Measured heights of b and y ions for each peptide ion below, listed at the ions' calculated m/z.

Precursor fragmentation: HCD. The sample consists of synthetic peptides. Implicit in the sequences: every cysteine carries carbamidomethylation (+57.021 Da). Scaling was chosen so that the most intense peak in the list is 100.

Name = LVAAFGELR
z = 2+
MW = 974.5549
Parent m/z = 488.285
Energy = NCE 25
1. 175.1190, 1 = y1+
2. 213.1598, 44 = b2+
3. 284.1969, 15 = b3+
4. 288.2030, 4 = y2+
5. 311.1714, 4 = y5++
6. 355.2340, 5 = b4+
7. 382.2085, 2 = y7++
8. 431.7427, 2 = y8++
9. 474.2671, 19 = y4+
10. 502.3024, 1 = b5+
11. 621.3355, 24 = y5+
12. 692.3726, 20 = y6+
13. 763.4097, 100 = y7+
14. 862.4781, 5 = y8+

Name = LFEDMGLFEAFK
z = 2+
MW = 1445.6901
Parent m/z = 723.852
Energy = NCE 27
1. 147.1128, 8 = y1+
2. 261.1598, 53 = b2+
3. 294.1812, 8 = y2+
4. 365.2183, 10 = y3+
5. 390.2024, 5 = b3+
6. 494.2609, 9 = y4+
7. 505.2293, 10 = b4+
8. 636.2698, 3 = b5+
9. 641.3293, 20 = y5+
10. 667.3103, 6 = y11++
11. 693.2913, 5 = b6+
12. 754.4134, 9 = y6+
13. 806.3753, 2 = b7+
14. 811.4349, 47 = y7+
15. 942.4753, 28 = y8+
16. 1057.5023, 49 = y9+
17. 1186.5449, 100 = y10+
18. 1333.6133, 16 = y11+

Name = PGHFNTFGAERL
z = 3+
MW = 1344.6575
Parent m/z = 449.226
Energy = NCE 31
1. 132.1019, 4 = y1+
2. 155.0815, 2 = b2+
3. 244.6450, 2 = y4++
4. 277.1295, 16 = b5++
5. 288.2030, 5 = y2+
6. 292.1404, 11 = b3+
7. 327.6534, 7 = b6++
8. 346.6899, 2 = y6++
9. 417.2456, 10 = y3+
10. 439.2088, 7 = b4+
11. 488.2827, 12 = y4+
12. 545.3042, 100 = y5+
13. 553.2518, 8 = b5+
14. 654.2994, 13 = b6+
15. 692.3726, 18 = y6+
16. 793.4203, 4 = y7+

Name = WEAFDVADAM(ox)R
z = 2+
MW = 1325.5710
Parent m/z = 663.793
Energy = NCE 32
1. 175.1190, 12 = y1+
2. 316.1292, 100 = b2+
3. 387.1663, 48 = b3+
4. 393.1915, 30 = y3+
5. 506.2318, 3 = y9++
6. 508.2184, 20 = y4+
7. 579.2555, 55 = y5+
8. 649.2617, 1 = b5+
9. 678.3239, 43 = y6+
10. 793.3509, 55 = y7+
11. 940.4193, 51 = y8+
12. 1011.4564, 97 = y9+
13. 1140.4990, 23 = y10+

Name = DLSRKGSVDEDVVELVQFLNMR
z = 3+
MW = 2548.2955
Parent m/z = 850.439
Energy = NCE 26
1. 175.1190, 19 = y1+
2. 229.1183, 16 = b2+
3. 306.1594, 14 = y2+
4. 420.2024, 41 = y3+
5. 479.7513, 11 = b9++
6. 533.2864, 24 = y4+
7. 544.2725, 14 = b10++
8. 601.7860, 51 = b11++
9. 624.8421, 8 = y10++
10. 651.3203, 65 = b12++
11. 680.3549, 51 = y5+
12. 700.8544, 70 = b13++
13. 765.3757, 76 = b14++
14. 808.4134, 92 = y6+
15. 821.9178, 100 = b15++
16. 871.4520, 65 = b16++
17. 907.4818, 70 = y7+
18. 935.4813, 38 = b17++
19. 958.4952, 8 = b9+
20. 1009.0154, 16 = b18++
21. 1020.5659, 32 = y8+
22. 1065.5575, 16 = b19++
23. 1149.6085, 41 = y9+
24. 1248.6769, 22 = y10+

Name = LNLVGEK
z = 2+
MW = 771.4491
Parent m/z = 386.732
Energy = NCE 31
1. 147.1128, 38 = y1+
2. 228.1343, 69 = b2+
3. 276.1554, 12 = y2+
4. 333.1768, 100 = y3+
5. 341.2183, 6 = b3+
6. 432.2453, 60 = y4+
7. 545.3293, 56 = y5+
8. 659.3723, 65 = y6+

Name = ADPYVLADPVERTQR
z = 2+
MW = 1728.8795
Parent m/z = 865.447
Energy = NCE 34
1. 175.1190, 7 = y1+
2. 284.1241, 5 = b3+
3. 404.2252, 3 = y3+
4. 443.2487, 91 = y7++
5. 447.1874, 6 = b4+
6. 546.2559, 8 = b5+
7. 560.3263, 3 = y4+
8. 592.8228, 2 = y10++
9. 642.3569, 2 = y11++
10. 659.3399, 10 = b6+
11. 730.3770, 2 = b7+
12. 772.4150, 100 = y13++
13. 845.4039, 1 = b8+
14. 885.4901, 20 = y7+
15. 1000.5170, 1 = y8+
16. 1071.5542, 2 = y9+
17. 1184.6382, 2 = y10+

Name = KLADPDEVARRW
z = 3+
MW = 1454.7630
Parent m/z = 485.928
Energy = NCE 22
1. 205.0972, 3 = y1+
2. 242.1863, 4 = b2+
3. 344.2061, 4 = y5++
4. 408.7274, 20 = y6++
5. 428.2504, 15 = b4+
6. 514.7672, 72 = y8++
7. 572.2807, 6 = y9++
8. 607.7993, 72 = y10++
9. 640.3301, 7 = b6+
10. 664.3413, 100 = y11++
11. 769.3727, 2 = b7+

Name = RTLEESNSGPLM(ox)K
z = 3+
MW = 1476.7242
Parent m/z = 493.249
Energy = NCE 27
1. 147.1128, 14 = y1+
2. 250.6450, 3 = b4++
3. 252.6461, 22 = y4++
4. 258.1561, 6 = b2+
5. 281.1569, 8 = y5++
6. 294.1482, 21 = y2+
7. 315.1663, 6 = b5++
8. 324.6729, 13 = y6++
9. 358.6823, 6 = b6++
10. 371.2401, 55 = b3+
11. 381.6944, 3 = y7++
12. 407.2323, 7 = y3+
13. 425.2104, 2 = y8++
14. 459.2198, 17 = b8++
15. 500.2827, 97 = b4+
16. 504.2850, 59 = y4+
17. 536.2569, 1 = b10++
18. 561.3065, 69 = y5+
19. 629.3253, 100 = b5+
20. 648.3385, 61 = y6+
21. 716.3574, 44 = b6+
22. 762.3815, 23 = y7+
23. 830.4003, 33 = b7+
24. 849.4135, 8 = y8+
25. 917.4323, 4 = b8+
26. 974.4537, 5 = b9+